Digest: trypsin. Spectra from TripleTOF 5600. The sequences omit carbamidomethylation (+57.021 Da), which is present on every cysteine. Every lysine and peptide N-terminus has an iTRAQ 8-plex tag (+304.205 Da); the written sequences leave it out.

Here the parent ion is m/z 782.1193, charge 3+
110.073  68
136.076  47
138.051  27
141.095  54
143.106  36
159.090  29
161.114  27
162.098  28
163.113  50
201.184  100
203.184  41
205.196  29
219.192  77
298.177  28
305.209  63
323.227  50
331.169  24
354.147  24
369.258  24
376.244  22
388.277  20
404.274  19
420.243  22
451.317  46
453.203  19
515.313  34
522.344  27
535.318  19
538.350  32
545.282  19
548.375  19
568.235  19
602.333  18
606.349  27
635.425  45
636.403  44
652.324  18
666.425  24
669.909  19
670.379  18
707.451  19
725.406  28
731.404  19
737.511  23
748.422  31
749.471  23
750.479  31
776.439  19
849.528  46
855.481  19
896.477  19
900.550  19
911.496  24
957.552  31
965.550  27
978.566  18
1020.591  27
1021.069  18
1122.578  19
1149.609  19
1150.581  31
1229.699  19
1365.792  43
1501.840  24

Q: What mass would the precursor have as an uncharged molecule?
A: 2343.336 Da, calculated as (m/z − 1.00728) × 3.

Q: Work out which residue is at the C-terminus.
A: Lysine (K).

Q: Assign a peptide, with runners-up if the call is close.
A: KYELSHEVDLAK, probability 99%

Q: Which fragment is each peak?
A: 110.073: imm(H), 136.076: imm(Y), 305.209: tag ion, 369.258: b1++, 451.317: y1, 515.313: b3++, 737.511: b1, 748.422: b7++, 750.479: y4, 776.439: parent-NH3+++, 849.528: y5, 855.481: b9++, 978.566: y6

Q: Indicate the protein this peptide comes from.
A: Legume lectin domain-containing protein (Ahy_A09g041451, A0A445BCT0), residues 216 to 227.

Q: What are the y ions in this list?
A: y1, y4, y5 and y6.